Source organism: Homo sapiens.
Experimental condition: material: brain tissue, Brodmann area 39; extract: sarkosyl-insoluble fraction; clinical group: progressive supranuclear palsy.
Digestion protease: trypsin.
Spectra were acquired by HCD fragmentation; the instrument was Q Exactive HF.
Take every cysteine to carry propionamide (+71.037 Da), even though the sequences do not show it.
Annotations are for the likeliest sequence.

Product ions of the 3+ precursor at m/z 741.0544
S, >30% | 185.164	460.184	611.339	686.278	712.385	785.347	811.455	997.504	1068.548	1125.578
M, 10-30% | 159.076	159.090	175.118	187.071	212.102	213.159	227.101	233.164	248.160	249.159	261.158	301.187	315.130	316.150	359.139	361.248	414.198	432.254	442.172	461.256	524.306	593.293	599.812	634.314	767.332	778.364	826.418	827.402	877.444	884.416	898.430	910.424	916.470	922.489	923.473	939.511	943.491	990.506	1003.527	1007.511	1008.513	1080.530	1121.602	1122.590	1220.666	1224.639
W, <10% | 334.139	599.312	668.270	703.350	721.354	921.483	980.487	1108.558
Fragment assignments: 248.160 -> y2, 361.248 -> y3, 524.306 -> y4, 611.339 -> y5, 712.385 -> y6, 811.455 -> y7, 939.511 -> y8, 1068.548 -> y9, 1125.578 -> y10, 1224.639 -> y11, 213.159 -> b2, 898.430 -> b8, 997.504 -> b9, 922.489 -> y8-17, 461.256 -> y8-18(2+), 1108.558 -> y10-17, 980.487 -> b9-17, 185.164 -> a2, 159.076 -> int. GE-28, 187.071 -> int. GE, 212.102 -> int. PN, 227.101 -> int. PE, 315.130 -> int. GEQ, 359.139 -> int. PNM(ox), 414.198 -> int. VGEQ, 460.184 -> int. PNM(ox)T, 686.278 -> int. PNM(ox)TPE
Peptide candidates:
1. LVPNM(ox)TPEVVGEQVTSYLTK (high, 99%)
Calculated monoisotopic mass: 2220.1348 Da
Error: +3.0 ppm
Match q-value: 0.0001
From protein: Cytosolic non-specific dipeptidase (CNDP2, Q96KP4)
Observed mass: 2220.141 Da
Order taken from the database: L1-V2, P3-E8, T19-K20